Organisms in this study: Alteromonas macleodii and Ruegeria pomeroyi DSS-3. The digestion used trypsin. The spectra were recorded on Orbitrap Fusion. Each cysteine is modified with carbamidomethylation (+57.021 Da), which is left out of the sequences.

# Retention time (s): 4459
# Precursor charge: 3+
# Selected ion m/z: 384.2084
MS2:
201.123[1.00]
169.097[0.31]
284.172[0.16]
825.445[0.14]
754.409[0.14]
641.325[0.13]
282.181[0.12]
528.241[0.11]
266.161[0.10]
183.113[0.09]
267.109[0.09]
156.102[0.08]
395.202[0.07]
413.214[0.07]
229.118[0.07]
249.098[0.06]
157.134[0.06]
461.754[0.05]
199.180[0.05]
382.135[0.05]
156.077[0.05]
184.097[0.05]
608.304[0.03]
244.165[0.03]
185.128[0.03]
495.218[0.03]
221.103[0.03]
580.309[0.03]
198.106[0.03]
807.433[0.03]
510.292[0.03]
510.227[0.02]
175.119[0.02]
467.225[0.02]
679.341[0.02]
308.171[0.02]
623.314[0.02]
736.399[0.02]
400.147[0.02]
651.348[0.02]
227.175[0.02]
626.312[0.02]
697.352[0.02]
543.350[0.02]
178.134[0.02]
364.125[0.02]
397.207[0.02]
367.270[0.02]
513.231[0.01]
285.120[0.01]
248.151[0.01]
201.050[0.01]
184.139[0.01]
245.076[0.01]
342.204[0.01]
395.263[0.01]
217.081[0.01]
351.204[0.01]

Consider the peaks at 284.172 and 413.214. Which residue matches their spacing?
The difference is 129.042, which corresponds to glutamate (E), residue mass 129.043.

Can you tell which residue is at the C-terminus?
K, that is, lysine.

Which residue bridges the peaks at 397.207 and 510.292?
The observed gap, 113.085, agrees with the residue mass of leucine or isoleucine (L/I), 113.084.

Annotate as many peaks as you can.
201.123	a2
169.097	internal-PA
284.172	y2
825.445	y7
754.409	y6
641.325	y5
282.181	internal-LPA
528.241	y4
266.161	y2-H2O
267.109	internal-EH
395.202	y3-H2O
413.214	y3
229.118	b2
249.098	internal-EH-H2O
157.134	internal-AL-CO
461.754	y8²⁺
199.180	internal-LI-CO
382.135	internal-DEH
185.128	internal-AL
495.218	internal-IDEH
198.106	y3-H2O²⁺
807.433	y7-H2O
510.292	b5
510.227	y4-H2O
308.171	y8³⁺
623.314	y5-H2O
736.399	y6-H2O
227.175	internal-LI
364.125	internal-DEH-H2O
397.207	b4
245.076	internal-DE
342.204	internal-LID
395.263	internal-LPAL
217.081	internal-DE-CO

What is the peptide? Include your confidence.
DLPALIDEHK
Confidence: 0.99